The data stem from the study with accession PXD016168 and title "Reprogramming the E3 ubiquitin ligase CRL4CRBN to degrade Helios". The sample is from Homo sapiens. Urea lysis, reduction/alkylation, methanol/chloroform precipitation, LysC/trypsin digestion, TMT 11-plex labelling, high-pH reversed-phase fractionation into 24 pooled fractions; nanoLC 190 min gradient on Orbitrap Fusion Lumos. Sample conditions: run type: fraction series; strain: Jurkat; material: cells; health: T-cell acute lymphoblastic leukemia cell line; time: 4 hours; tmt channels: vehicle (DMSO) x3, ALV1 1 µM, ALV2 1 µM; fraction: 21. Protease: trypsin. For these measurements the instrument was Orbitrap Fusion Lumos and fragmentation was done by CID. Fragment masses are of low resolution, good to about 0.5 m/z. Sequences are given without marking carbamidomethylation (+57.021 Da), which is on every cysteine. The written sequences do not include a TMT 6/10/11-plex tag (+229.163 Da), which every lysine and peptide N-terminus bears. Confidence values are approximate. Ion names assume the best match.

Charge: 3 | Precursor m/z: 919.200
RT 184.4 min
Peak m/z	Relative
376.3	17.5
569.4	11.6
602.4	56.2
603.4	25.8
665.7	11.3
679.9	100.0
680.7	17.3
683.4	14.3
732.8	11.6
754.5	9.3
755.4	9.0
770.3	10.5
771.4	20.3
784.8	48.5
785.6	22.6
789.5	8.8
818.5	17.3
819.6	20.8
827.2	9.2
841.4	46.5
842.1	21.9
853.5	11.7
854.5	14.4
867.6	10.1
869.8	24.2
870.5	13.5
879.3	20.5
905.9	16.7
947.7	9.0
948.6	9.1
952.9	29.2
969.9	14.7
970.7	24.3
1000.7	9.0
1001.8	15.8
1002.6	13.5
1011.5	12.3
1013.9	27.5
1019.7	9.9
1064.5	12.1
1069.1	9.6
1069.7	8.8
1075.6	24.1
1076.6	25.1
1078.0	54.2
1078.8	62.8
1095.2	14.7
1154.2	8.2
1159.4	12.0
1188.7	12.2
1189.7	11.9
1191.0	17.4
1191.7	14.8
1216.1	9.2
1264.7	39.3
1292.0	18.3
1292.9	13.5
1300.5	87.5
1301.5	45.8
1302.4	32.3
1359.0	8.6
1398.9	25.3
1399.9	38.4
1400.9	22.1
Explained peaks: 376.3 [y1+] | 602.4 [y3+] | 818.5 [y5+] | 947.7 [y6+] | 1075.6 [y8+] | 1188.7 [y9+] | 1398.9 [y11+] | 1001.8 [y14++] | 569.4 [b3+] | 683.4 [b4+] | 754.5 [b5+] | 853.5 [b6+] | 1000.7 [b7+] | 679.9 [b8++] | 784.8 [b10++] | 841.4 [b11++] | 969.9 [b14++] | 1078.0 [b16++] | 1191.0 [b18++] | 869.8 [b12++ or y12-H2O++] | 603.4 [y3+ iso1]
Putative IDs:
  PLENAVFKPILGAESEPEK | 0.99
Modified residues: only the fixed ones; Formula: C118[13C]12H210N25[15N]3O36; Source protein: Germinal-center associated nuclear protein (MCM3AP, O60318); Position in protein: 148-166; Protein's organism: Homo sapiens; Neutral mass: 2754.578 Da